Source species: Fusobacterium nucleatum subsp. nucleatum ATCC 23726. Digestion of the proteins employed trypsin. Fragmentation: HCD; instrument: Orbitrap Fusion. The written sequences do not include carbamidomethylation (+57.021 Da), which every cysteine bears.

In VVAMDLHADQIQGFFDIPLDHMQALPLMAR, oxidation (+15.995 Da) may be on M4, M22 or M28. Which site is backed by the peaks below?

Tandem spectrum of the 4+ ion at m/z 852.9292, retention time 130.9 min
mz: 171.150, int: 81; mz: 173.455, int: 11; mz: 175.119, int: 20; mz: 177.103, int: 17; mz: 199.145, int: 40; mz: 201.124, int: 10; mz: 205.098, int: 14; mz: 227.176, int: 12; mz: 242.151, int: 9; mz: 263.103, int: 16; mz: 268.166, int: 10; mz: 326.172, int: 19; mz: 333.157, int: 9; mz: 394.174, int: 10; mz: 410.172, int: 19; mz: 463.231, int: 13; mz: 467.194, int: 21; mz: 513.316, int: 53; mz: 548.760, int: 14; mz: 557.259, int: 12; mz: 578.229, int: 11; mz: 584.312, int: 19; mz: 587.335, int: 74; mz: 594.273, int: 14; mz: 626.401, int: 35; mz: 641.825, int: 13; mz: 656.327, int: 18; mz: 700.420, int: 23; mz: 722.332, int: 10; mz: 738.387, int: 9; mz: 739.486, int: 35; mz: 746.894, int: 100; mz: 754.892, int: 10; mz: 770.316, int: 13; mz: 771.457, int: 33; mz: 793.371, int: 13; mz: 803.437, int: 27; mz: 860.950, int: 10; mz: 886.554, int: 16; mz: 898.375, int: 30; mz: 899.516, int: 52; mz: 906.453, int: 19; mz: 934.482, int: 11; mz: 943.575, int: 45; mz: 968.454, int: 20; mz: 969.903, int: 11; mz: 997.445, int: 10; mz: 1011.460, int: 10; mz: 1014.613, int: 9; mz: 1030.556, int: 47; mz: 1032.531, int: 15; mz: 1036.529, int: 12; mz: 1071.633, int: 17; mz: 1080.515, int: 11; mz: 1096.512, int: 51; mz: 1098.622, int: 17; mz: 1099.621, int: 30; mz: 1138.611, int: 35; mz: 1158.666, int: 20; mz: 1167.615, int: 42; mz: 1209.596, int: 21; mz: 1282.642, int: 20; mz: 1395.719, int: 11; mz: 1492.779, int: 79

Result: site M4, VVAM(ox)DLHADQIQGFFDIPLDHMQALPLMAR. The site that agrees with y13 2+ at 746.894, b10 at 1096.512 and y13 at 1492.779 is M4 and not M22. y5 at 587.335, y13 2+ at 746.894 and y13 at 1492.779 can be matched with the modification on M4, but not with it on M28.

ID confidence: very high
Explained peaks:
* 746.89 = y13 2+
* 171.15 = a2
* 1492.78 = y13
* 587.34 = y5
* 899.52 = y8
* 1096.51 = b10
* 1030.56 = y9
* 1167.62 = y10
* 199.15 = b2
* 771.46 = y7
* 803.44 = y14 2+
* 700.42 = y6
* 467.19 = GFFD internal
* 1209.60 = b11
* 1282.64 = y11
* 968.45 = b9
* 175.12 = y1
* 410.17 = FFD internal
* 584.31 = y10 2+
* 326.17 = DIP internal
* 177.10 = GF-CO internal
* 263.10 = FD internal
* 548.76 = b10 2+
* 594.27 = PLDHM internal
* 205.10 = GF internal
* 463.23 = PLDH internal
* 641.83 = y11 2+
* 1036.53 = y18 2+
* 1395.72 = y12
* 934.48 = y16 2+
* 860.95 = y15 2+
* 722.33 = PLDHMQ internal
* 333.16 = QGF internal
* 242.15 = QI internal
* 738.39 = y13-NH3 2+